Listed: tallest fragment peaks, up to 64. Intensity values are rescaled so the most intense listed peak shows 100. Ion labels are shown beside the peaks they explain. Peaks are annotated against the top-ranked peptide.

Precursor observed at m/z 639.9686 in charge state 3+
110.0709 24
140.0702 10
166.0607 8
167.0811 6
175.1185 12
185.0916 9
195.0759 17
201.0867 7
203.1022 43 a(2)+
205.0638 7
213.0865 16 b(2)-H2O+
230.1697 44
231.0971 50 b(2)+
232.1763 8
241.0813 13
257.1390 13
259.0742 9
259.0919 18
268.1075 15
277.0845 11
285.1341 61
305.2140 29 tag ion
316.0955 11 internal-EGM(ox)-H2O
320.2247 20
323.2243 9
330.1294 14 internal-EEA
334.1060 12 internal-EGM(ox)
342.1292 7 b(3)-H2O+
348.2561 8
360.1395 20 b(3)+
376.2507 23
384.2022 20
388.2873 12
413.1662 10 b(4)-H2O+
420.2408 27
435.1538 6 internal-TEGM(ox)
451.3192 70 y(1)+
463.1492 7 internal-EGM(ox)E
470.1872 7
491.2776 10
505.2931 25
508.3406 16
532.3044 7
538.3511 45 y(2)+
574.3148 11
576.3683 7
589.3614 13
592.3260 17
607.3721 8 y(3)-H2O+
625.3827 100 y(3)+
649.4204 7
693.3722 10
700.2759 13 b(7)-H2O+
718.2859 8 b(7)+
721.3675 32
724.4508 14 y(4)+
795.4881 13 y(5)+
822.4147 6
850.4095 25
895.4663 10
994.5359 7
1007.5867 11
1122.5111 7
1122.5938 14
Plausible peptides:
1. TEEATEGM(ox)EEAVSSK(tmtpro) [high, 99%]
PTMs: oxidation on M8 and a TMTpro tag on K15
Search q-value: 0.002
Protein match: Nucleolar RNA helicase 2 (Ddx21, Q9JIK5)
Species: Mus musculus
Measured neutral mass: 1916.884 Da
Order taken from the database: T1-E2, A4-G7, M8-E10

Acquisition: organism=Mus musculus. Proteolysis was carried out with trypsin. What were the spectra measured on? Orbitrap Fusion Lumos.